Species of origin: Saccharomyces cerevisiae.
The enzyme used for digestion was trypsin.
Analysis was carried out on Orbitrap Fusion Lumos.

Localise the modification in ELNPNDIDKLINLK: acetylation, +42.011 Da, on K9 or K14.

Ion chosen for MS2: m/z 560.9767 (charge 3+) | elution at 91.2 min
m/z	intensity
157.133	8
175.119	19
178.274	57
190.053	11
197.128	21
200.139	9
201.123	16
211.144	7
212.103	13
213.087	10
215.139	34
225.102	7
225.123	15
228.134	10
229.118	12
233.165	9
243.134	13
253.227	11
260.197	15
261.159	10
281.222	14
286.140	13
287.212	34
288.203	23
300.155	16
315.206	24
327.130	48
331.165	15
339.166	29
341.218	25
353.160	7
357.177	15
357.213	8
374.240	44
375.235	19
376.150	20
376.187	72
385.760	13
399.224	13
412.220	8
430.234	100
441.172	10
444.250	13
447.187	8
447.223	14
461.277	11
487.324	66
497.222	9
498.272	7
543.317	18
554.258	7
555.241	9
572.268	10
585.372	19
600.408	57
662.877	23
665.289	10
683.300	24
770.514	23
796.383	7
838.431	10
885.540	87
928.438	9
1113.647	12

Result: site K9, ELNPNDIDK[Acetyl]LINLK. There is a fit between y3+ at 374.240, y4+ at 487.324 and y5+ at 600.408 and K9, and none between y3+ at 374.240, y4+ at 487.324 and y5+ at 600.408 and K14.

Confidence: 90%
Peaks accounted for:
| m/z | ion |
|---|---|
| 215.139 | a2+ |
| 225.123 | b2-H2O+ |
| 243.134 | b2+ |
| 260.197 | y2+ |
| 327.130 | int(PND) |
| 339.166 | b3-H2O+ |
| 341.218 | int(LIN) |
| 357.177 | b3+ |
| 357.213 | y3-NH3+ |
| 374.240 | y3+ |
| 385.760 | y6++ |
| 399.224 | int(IDK[Acetyl]) |
| 441.172 | int(NPND) |
| 487.324 | y4+ |
| 555.241 | int(PNDID) |
| 600.408 | y5+ |
| 662.877 | y11++ |
| 665.289 | b6-H2O+ |
| 683.300 | b6+ |
| 770.514 | y6+ |
| 796.383 | b7+ |
| 885.540 | y7+ |
| 1113.647 | y9+ |